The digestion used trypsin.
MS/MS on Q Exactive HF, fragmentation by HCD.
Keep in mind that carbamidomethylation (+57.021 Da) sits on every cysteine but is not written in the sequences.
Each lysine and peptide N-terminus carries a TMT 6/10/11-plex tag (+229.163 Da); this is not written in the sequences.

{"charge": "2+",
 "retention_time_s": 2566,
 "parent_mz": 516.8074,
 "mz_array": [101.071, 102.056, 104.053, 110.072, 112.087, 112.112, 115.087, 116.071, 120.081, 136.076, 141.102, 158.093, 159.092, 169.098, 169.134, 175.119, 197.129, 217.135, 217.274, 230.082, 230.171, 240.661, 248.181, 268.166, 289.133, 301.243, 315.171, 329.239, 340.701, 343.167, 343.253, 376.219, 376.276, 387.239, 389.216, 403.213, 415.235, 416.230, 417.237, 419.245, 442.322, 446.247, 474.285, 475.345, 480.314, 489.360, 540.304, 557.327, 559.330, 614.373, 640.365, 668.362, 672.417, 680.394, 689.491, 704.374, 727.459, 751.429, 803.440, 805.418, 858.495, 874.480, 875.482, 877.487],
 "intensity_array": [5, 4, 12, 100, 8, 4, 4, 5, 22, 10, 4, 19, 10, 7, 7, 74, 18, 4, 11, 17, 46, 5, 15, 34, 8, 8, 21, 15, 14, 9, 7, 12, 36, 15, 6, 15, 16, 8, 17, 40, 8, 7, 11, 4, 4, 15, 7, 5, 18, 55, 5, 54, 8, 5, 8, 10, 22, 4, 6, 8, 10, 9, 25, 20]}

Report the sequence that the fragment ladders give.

Charge 2+ and m/z 516.8074 put the neutral mass of the precursor at 1031.600 Da.

With water plus a proton (19.018) as the starting point, the y ladder from the C-terminus reads:
y1 175.119: +156.101 = R
y3 419.245: +244.126 = tentatively F + P, or L/I + M, order unknown
y? 704.374: +285.129 = tentatively E + R, or V + W, order unknown
Intact peptide (MH+) less the final y ion: 328.23 = V with the terminal +229.16

Reading from the N-terminal end, the b series starts at a proton (1.007):
b1 329.239: +328.232 = V with the terminal +229.16
b2 442.322: +113.083 = L/I
b4 614.373: +172.051 = tentatively D + G, order unknown
b5 727.459: +113.086 = L/I
b6 858.495: +131.036 = M
From: last b ion; to: whole peptide (MH+ - H2O); difference: 156.10 = R

Sequence with mass gaps: VL[172.051]LMR. Leu and Ile weigh the same, so both are written L.

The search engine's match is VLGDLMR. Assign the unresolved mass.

172.051 = GD (calculated 172.048)
The peptide's calculated mass is 1031.600 Da.

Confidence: highly likely, 95%
What each peak is: immonium M at 104.053 | immonium R-17 at 112.087 | y1-17 at 158.093 | y1 at 175.119 | cleaved tag at 230.171 | y2-17 at 289.133 | a1 at 301.243 | b1 at 329.239 | y3 at 419.245 | b2 at 442.322 | b4 at 614.373 | y6 at 704.374 | b5 at 727.459 | b6 at 858.495